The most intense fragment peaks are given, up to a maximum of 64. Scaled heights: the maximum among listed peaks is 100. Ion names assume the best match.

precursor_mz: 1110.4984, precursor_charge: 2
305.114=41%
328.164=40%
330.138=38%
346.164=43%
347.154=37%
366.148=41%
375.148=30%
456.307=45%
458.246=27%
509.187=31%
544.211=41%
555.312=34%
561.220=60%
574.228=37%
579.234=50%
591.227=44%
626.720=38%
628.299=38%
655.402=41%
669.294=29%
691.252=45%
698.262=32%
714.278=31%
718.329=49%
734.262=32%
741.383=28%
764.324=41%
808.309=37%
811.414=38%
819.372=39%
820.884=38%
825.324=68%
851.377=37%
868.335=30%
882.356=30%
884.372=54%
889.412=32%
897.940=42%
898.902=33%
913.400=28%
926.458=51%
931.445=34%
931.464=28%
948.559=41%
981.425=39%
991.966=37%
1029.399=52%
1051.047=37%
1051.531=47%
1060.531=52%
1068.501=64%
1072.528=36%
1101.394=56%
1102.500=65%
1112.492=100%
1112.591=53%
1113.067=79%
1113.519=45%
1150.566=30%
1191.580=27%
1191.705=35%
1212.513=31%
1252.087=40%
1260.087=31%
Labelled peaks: a4 = 347.15, b4 = 375.15, b6 = 561.22, y6 = 718.33, b8 = 825.32, b9 = 882.36, b10 = 1029.40, y11 = 1191.58
Shortlist: {"SDTAADTYGFSLSSVEEDGIR": 0.90}
Mods: none | Molecular formula: C93H142N24O39 | Theoretical neutral mass: 2218.9866 Da | Error: -2.0 ppm | Taxon: Homo sapiens | Observed mass: 2218.982 Da | Stretches of unproven order: S1-A4, A5-D6, T7-Y8, S11-V15, E16-R21

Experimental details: Sampled organism(s): Homo sapiens. Sample details: material: cerebral cortex; clinical group: chronic traumatic encephalopathy; extract: sarkosyl-insoluble fraction. Digestion was done with trypsin. Source instrument: timsTOF Pro.